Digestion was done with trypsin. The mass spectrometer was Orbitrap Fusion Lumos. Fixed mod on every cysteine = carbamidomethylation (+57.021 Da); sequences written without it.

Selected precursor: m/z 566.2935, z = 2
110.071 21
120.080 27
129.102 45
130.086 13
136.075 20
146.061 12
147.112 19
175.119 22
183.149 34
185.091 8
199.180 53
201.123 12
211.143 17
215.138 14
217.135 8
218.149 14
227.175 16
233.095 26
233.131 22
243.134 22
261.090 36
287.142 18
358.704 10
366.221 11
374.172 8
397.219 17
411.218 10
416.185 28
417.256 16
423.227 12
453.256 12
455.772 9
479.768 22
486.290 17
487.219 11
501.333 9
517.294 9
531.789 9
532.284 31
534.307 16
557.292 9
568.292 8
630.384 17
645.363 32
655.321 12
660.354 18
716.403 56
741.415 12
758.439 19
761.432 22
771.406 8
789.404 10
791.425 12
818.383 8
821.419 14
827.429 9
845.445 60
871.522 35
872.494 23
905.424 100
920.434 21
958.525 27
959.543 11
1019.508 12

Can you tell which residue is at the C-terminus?
Residue: arginine (R).

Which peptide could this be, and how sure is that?
[+42.0106]-MLEAIDKNR
Posterior probability: 99%

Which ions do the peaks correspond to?
- 845.445: y7
- 716.403: y6
- 645.363: y5
- 532.284: y4
- 416.185: b3
- 958.525: y8
- 175.119: y1
- 479.768: y8²⁺
- 287.142: b2
- 417.256: y3
- 423.227: y7²⁺
- 146.061: a1
- 487.219: b4
- 358.704: y6²⁺
- 557.292: prec-H2O²⁺
- 827.429: y7-H2O
Probable co-eluting peptide: MELQEIQLK, 2+, precursor 566.31. Ions: y1 147.112, b2 261.090, b3 374.172, y5 630.384, y6 758.439, y7 871.522